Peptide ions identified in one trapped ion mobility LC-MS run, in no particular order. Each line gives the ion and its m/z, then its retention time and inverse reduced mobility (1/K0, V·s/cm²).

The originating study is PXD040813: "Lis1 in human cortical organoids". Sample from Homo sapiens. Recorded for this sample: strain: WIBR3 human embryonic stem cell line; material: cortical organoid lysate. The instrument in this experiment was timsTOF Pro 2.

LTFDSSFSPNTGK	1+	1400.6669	44.6	1.542
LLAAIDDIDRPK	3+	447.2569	43.2	0.743
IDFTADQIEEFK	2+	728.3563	59.1	0.975
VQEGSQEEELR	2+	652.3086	12.7	0.929
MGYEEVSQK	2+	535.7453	15.6	0.820
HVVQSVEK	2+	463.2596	3.9	0.813
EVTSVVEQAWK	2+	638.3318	45.3	0.910
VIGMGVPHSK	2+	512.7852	17.2	0.842
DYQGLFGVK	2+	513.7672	50.5	0.811
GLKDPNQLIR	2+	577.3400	25.0	0.877
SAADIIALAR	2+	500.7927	49.4	0.788
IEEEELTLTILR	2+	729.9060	65.6	0.976
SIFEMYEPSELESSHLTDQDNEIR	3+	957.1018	65.5	0.984
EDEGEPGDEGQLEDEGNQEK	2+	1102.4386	24.7	1.081
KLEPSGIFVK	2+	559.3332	33.3	0.874
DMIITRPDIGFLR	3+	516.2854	64.5	0.757
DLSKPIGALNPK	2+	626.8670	32.9	0.950
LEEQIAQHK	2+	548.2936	8.1	0.851
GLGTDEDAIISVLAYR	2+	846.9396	77.5	1.030
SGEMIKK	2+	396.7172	0.6	0.706
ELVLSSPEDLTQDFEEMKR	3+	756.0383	68.5	0.898
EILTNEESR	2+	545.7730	14.8	0.849
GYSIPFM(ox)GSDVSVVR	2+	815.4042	57.0	1.029
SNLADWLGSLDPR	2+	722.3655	75.8	0.967
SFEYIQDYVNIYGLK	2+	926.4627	77.1	1.118
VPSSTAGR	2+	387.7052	0.8	0.706
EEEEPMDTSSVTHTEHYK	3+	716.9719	22.8	0.919
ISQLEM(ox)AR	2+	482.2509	11.8	0.794
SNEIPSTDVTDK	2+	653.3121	23.8	0.904
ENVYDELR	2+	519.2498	32.3	0.846
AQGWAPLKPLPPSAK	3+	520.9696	40.0	0.849
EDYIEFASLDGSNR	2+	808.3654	57.1	1.001
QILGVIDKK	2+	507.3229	24.1	0.821
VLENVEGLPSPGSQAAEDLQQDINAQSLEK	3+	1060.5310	70.2	1.041
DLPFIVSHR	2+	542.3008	46.3	0.846
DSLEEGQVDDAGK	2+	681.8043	20.2	0.923
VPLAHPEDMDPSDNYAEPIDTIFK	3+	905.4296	68.7	0.941
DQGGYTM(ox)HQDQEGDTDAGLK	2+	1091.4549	18.3	1.129
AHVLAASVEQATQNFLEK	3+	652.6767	61.8	0.834
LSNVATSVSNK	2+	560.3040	13.9	0.843
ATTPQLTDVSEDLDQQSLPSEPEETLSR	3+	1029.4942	64.2	1.023